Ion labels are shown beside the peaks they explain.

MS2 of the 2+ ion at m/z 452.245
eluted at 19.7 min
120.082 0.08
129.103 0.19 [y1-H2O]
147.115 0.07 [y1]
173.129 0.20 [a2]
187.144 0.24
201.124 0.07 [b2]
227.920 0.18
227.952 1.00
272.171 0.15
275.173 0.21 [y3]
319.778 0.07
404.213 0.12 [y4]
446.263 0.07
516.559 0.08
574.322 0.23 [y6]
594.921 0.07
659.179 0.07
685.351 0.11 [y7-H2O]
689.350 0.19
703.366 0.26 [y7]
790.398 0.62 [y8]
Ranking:
#1 LSEGLEGAK, 0.99
Theoretical neutral mass: 902.4709 Da
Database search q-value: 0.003
Species: Mus musculus
Residues whose order the peaks leave open: G4-L5, G7-A8

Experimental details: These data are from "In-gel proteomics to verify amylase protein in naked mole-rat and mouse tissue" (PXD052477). Species listed for the study: Mus musculus and Heterocephalus glaber. The sample: extract: in-gel tryptic digest. enzyme=trypsin. Mass spectrometer: Orbitrap Exploris 480. Fragmentation method: HCD.